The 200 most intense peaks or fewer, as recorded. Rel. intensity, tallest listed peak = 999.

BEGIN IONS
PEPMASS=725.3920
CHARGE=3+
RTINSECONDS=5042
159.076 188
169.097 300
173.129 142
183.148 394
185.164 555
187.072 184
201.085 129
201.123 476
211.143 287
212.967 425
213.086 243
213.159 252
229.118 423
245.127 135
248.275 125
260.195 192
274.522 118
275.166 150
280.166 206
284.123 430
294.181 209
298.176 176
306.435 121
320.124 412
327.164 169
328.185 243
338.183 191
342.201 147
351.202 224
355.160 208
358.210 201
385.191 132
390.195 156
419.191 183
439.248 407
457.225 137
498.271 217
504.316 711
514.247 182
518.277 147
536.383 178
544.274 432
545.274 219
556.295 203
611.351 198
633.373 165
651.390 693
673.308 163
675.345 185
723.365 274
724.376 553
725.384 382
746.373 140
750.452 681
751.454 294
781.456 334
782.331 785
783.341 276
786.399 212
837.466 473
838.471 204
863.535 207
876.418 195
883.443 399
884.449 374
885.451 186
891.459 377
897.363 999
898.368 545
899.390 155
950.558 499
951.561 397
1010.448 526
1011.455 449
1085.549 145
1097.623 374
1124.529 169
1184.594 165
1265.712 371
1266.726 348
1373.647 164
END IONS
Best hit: GEPDAAPLSAPAFSLVFPFLK - firm
Modifications: none | Intensity explained: 29% | Backbone bonds with an ion: 10 of 20 | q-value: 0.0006 | Observed mass: 2173.154 Da
Fragment annotation:
504.32: y4
651.39: y5
750.45: y6
950.56: y8
284.12: b3
951.56: y8 13C
725.38: parent+++
1097.62: y9
1265.71: y11
1266.73: y11 13C
751.45: y6 13C
355.16: internal-PDAA
863.54: y7
280.17: internal-PLS-H2O
358.21: internal-PFL
260.20: y2
159.08: a2
187.07: b2
298.18: internal-PLS
327.16: internal-SAPA
633.37: y11++
Further peaks fit a co-eluting peptide: DGFVDIVEVLNSPLEGPDQK, 3+, precursor 724.37. Ions: b3 320.12, y3 390.20, b4 419.19, y5 544.27, y6 673.31, b7 746.37, y7 786.40, y8 883.44

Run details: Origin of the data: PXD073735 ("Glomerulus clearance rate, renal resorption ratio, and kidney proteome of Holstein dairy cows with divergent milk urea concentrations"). The biological source of the sample is Bos taurus. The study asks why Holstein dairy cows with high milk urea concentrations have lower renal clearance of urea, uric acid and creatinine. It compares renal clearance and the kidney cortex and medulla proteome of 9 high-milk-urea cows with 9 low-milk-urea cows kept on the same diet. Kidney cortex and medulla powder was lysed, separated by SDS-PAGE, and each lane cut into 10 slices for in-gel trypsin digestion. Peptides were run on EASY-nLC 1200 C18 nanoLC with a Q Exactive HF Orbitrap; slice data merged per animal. Recorded for this sample: strain: German Holstein; material: kidney cortex and medulla; medium: total mixed ration, 15% crude protein. Enzymatic digestion was performed using trypsin. Instrument of acquisition: Q Exactive HF.